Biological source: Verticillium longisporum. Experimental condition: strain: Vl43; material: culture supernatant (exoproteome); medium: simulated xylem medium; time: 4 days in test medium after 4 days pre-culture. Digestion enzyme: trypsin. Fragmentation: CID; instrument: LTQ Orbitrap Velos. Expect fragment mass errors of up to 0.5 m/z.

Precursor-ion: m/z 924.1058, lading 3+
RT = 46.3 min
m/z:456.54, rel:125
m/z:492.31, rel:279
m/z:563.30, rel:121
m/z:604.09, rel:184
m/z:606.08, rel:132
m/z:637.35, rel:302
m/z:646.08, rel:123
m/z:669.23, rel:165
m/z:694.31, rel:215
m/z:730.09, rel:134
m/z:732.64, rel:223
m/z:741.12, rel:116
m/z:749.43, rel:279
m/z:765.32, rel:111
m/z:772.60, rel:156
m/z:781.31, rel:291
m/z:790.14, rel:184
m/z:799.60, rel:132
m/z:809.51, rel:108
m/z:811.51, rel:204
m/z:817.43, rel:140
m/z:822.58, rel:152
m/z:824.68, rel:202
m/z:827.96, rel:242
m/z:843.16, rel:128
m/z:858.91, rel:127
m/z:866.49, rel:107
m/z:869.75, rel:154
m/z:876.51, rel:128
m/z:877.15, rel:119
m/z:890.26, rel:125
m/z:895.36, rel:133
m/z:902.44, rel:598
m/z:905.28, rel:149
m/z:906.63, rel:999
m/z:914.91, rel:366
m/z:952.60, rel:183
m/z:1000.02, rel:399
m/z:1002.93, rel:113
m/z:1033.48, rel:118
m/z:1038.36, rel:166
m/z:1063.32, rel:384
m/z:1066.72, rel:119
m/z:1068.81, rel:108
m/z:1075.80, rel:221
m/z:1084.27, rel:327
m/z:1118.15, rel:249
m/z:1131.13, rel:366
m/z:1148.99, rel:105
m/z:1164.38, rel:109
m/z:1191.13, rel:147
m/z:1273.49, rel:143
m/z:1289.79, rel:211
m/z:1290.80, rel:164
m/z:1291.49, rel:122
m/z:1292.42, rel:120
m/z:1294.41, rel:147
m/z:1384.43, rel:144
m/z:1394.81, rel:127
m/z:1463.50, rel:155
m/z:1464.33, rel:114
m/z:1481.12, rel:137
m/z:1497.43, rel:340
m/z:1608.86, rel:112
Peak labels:
492.31 y4
604.09 b6
637.35 y11++
749.43 b15++
827.96 y15++
902.44 y8-NH3
1000.02 y18++
1033.48 y9
1084.27 y20++
1131.13 b22-H2O++
1164.38 y21++
1273.49 y11
1384.43 b14
1497.43 b15
Top candidate: SIEGGC(+57.02)PAQDTPGNLPE(+14.02)NANLETPFK [35%]
Observed mass: 2769.296 Da